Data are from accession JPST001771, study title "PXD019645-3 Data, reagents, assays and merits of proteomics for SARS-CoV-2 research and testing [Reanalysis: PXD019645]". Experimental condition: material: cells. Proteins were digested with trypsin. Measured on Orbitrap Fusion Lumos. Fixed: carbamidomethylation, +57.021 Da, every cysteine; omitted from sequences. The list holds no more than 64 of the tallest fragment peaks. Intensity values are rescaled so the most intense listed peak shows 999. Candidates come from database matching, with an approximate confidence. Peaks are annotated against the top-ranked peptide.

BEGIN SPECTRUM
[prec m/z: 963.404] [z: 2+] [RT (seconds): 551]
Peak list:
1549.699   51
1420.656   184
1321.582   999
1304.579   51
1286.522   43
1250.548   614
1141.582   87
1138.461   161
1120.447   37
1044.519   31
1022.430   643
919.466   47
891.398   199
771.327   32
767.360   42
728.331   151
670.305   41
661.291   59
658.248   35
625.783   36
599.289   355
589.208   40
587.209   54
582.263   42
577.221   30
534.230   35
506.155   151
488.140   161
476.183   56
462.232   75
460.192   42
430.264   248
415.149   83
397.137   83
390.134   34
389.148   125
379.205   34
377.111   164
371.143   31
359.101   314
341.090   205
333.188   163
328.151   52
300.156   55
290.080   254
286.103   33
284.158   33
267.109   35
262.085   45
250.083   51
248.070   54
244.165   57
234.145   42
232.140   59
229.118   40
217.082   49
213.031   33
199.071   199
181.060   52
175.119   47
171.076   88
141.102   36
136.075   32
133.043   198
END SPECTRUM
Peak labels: y1 = 175.119 | y2 = 232.140 | y3 = 333.188 | y4 = 462.232 | y5 = 599.289 | y6 = 728.331 | y7 = 891.398 | y8 = 1022.430 | y10 = 1250.548 | y10 2+ = 625.783 | y11 = 1321.582 | y11 2+ = 661.291 | y12 = 1420.656 | y13 = 1549.699 | b2 = 217.082 | b3 = 377.111 | b4 = 506.155 | y5-NH3 = 582.263 | y9-NH3 = 1120.447 | b2-H2O = 199.071 | b3-H2O = 359.101 | b4-H2O = 488.140 | b5-H2O = 587.209 | b6-H2O = 658.248 | b7-H2O = 771.327 | internal-EV = 229.118 | internal-SC = 248.070 | internal-CE-CO = 262.085 | internal-EH = 267.109 | internal-CE = 290.080 | internal-EVA = 300.156 | internal-CEV = 389.148 | internal-SCEV = 476.183 | immonium C(cam) = 133.043 | immonium Y = 136.075
Best candidate: ESCEVALDMYEHETGR - 0.99
PTMs: only the fixed ones; Monoisotopic mass: 1924.7931 Da; Share of listed intensity explained: 76%; Cleavages seen: 13 of 15; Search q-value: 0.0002; Observed mass: 1924.793 Da